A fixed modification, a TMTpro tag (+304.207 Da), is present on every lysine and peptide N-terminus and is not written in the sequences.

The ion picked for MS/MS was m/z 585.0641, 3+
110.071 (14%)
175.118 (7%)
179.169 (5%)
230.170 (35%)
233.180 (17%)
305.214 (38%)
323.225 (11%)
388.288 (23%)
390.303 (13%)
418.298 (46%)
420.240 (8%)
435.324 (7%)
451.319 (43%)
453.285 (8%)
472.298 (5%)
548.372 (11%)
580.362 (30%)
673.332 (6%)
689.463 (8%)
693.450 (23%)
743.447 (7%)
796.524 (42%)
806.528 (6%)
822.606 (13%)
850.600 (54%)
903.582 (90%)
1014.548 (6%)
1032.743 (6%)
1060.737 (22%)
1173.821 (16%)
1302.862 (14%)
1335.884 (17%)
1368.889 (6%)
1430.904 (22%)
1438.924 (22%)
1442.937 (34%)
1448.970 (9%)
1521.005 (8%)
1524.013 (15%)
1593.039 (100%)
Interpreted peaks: 451.319 -> y1 +K; 580.362 -> y2 +E; 693.450 -> y3 +L; 806.528 -> y4 +L; 903.582 -> y5 +P; 1335.884 -> y6 +K; 418.298 -> b1 +L; 850.600 -> b2 +K; 1060.737 -> b4 +PL; 1173.821 -> b5 +L; 1302.862 -> b6 +E; 390.303 -> a1; 822.606 -> a2; 1032.743 -> a4; 305.214 -> tag ion
Match: LKPLLEK
Chance of being right: 0.50
Runners-up: LKPILEK (prob. 0.50)
Leucine and isoleucine cannot be told apart here.
Observed mass: 1752.170 Da

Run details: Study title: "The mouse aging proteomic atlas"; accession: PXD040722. Species of origin: Mus musculus. The digestion used trypsin. Data acquired on Orbitrap Fusion Lumos.